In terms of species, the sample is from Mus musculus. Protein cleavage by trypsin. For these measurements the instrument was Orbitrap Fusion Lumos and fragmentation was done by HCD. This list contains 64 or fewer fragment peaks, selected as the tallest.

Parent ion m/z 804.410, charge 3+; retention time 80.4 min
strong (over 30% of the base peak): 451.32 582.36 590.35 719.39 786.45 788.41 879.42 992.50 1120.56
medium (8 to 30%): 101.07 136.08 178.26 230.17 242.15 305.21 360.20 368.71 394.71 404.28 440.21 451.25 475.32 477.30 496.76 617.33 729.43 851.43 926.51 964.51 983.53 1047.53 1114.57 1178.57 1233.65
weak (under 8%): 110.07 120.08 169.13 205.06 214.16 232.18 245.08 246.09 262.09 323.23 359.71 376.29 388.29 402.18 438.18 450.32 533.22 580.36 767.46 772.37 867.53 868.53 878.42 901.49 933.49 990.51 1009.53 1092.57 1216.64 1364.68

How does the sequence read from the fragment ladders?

The precursor sits at m/z 804.410 with charge 3+, so the neutral mass is 2410.208 Da.

y series (read from the C-terminus; start 19.018, water plus a proton):
y1 451.32: +432.30 = K(+304.21)
y2 582.36: +131.04 = M
y3 729.43: +147.07 = F
y4 786.45: +57.02 = G
y5 933.49: +147.04 = M(+15.99)
y6 990.51: +57.02 = G
y7 1047.53: +57.02 = G
y8 1178.57: +131.04 = M
Gap from the last y ion to MH+: 1232.65 = a gap (residues unknown)

b ions, from the N-terminus, starting at a proton (1.007):
b1 404.28: +403.27 = V with the terminal +304.21
b2 475.32: +71.04 = A
b3 590.35: +115.03 = D
b4 719.39: +129.04 = E
b5 879.42: +160.03 = C(+57.02)
b6 992.50: +113.08 = L/I
b7 1120.56: +128.06 = Q
b8 1233.65: +113.09 = L/I
b9 1364.68: +131.03 = M

(tmtpro)-VADEC(cam)IQIMGGM(ox)GFMK(tmtpro), calculated mass 2410.201 Da, is the peptide that was matched. The mass differences alone cannot distinguish L from I.

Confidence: 99%
Peak labels: 101.07 -> Imm-Q | 120.08 -> Imm-F | 205.06 -> internal-GM(ox) | 214.16 -> internal-IQ-CO | 242.15 -> internal-IQ | 245.08 -> internal-DE | 246.09 -> internal-MGG | 262.09 -> internal-GGM(ox) | 305.21 -> cleaved tag | 376.29 -> a1 | 402.18 -> internal-C(cam)IQ | 404.28 -> b1 | 451.32 -> y1 | 475.32 -> b2 | 582.36 -> y2 | 590.35 -> b3 | 719.39 -> b4 | 729.43 -> y3 | 786.45 -> y4 | 851.43 -> a5 | 879.42 -> b5 | 926.51 -> y6-CH4SO | 933.49 -> y5 | 964.51 -> a6 | 983.53 -> y7-CH4SO | 990.51 -> y6 | 992.50 -> b6 | 1047.53 -> y7 | 1092.57 -> a7 | 1114.57 -> y8-CH4SO | 1120.56 -> b7 | 1178.57 -> y8 | 1233.65 -> b8 | 1364.68 -> b9